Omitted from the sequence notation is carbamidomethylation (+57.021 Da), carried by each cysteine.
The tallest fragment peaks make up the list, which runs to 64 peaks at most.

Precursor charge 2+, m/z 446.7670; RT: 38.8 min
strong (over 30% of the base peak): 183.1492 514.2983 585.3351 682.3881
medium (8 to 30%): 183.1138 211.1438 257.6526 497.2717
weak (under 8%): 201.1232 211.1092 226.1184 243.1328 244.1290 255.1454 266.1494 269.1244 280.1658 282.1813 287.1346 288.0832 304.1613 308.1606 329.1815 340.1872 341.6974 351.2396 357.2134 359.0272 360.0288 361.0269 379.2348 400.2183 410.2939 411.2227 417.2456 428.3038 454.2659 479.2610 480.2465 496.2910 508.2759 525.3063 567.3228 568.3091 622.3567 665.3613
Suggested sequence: [+26.0157]-ALPAPIER
Posterior probability: 90%
Other candidates: -
Monoisotopic mass: 891.5178 Da; Precursor error: +1.8 ppm; Explained intensity: 86%; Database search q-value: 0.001
Fragment assignments: 304.1613: y2 +ER, 417.2456: y3 +I, 514.2983: y4 +P, 257.6526: y4^2, 585.3351: y5 +A, 682.3881: y6 +P, 341.6974: y6^2, 211.1438: b2 +[+26.0157]-AL, 379.2348: b4 +PA, 287.1346: y2-NH3, 400.2183: y3-NH3, 496.2910: y4-H2O, 497.2717: y4-NH3, 567.3228: y5-H2O, 568.3091: y5-NH3, 665.3613: y6-NH3, 183.1492: a2, 351.2396: a4, 243.1328: internal IE, 266.1494: internal PAP, 282.1813: internal LPA, 340.1872: internal PIE, 411.2227: internal APIE, 508.2759: internal PAPIE

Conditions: Proteolysis was carried out with trypsin. Instrument used: Q Exactive. Fragmentation used: HCD.